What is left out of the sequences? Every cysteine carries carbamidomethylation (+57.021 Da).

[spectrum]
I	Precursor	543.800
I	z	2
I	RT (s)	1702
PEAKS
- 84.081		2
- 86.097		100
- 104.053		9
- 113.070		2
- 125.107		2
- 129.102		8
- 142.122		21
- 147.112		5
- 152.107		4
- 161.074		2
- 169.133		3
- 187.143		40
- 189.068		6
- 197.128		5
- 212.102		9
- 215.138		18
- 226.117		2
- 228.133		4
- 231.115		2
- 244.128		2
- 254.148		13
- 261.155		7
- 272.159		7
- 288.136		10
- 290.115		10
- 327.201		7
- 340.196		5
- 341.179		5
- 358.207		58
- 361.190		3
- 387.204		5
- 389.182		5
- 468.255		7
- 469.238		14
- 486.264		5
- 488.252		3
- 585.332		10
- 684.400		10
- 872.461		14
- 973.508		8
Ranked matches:
1. ITGMVVQPNK (confident)
Modifications: none
Calculated mass: 1085.5903 Da
Cleavages seen: 9 of 9
Protein match: 2-isopropylmalate synthase (leuA, A0A0K2G8K3)
Location: 276-285
Protein's organism: Nitrospira moscoviensis
Observed mass: 1085.585 Da
Residues the ladder does not order: none
Marked peaks: immonium K-NH3 at 84.081 | immonium L/I at 86.097 | immonium M at 104.053 | y1-H2O at 129.102 | y1 at 147.112 | int(GM-CO) at 161.074 | a2 at 187.143 | int(GM) at 189.068 | b2-H2O at 197.128 | int(PN) at 212.102 | b2 at 215.138 | int(QP) at 226.117 | int(VQ) at 228.133 | int(MV) at 231.115 | y2-NH3 at 244.128 | b3-H2O at 254.148 | y2 at 261.155 | b3 at 272.159 | int(GMV) at 288.136 | int(TGM) at 290.115 | int(VVQ) at 327.201 | y3-H2O at 340.196 | y3-NH3 at 341.179 | y3 at 358.207 | int(GMVV) at 387.204 | int(TGMV) at 389.182 | y4-H2O at 468.255 | y4-NH3 at 469.238 | y4 at 486.264 | y5 at 585.332 | y6 at 684.400 | y8 at 872.461 | y9 at 973.508

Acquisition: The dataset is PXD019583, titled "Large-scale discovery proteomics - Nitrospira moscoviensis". Species of origin: Nitrospira moscoviensis. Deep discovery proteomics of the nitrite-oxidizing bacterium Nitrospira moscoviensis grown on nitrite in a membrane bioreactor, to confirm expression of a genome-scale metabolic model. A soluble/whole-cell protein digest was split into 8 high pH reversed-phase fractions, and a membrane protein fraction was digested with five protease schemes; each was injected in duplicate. Conditions of this sample: run type: fraction series; strain: M-1; genome: NZ_CP011801.1; material: cells; medium: NOB mineral salts medium with nitrite; setting: membrane bioreactor, steady state; extract: soluble protein fraction, high pH reversed-phase fractionated; fraction: high pH fraction 5. Protease for the digest: trypsin. The measurements were made on Q Exactive.